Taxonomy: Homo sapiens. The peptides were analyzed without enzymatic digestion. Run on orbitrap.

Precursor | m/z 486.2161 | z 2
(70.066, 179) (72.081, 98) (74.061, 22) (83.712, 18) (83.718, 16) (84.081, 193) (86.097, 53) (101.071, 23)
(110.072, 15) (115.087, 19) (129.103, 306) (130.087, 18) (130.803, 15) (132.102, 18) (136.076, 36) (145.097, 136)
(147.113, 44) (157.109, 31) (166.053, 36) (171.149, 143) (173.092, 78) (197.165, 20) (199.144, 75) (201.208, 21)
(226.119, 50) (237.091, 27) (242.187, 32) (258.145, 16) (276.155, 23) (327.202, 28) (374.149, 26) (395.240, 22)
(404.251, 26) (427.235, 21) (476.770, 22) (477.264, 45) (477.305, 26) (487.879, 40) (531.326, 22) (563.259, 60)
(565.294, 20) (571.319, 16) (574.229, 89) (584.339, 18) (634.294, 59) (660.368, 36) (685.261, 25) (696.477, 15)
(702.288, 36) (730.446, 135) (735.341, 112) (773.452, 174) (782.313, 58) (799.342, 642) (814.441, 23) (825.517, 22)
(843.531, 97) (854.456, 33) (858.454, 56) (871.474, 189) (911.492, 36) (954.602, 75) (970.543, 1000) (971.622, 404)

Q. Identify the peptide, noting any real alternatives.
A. TAPQAEHAM(ox) (confidence 99%)

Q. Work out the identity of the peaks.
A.
y7 799.342
P immonium 70.066
a2 145.097
b7 735.341
y5 574.229
b2 173.092
internal PQAEH 563.259
internal PQAEHA 634.294
y7-17 782.313
y1 166.053
y6 702.288
y2 237.091
y3 374.149
y6-17 685.261
Q immonium 101.071
a1 74.061
H immonium 110.072
Likely also present: KLGGVIKEK (2+), giving y1 147.113, b2 242.187, y2 276.155, y3 404.251, b7 696.477, y7 730.446, b8 825.517, y8 843.531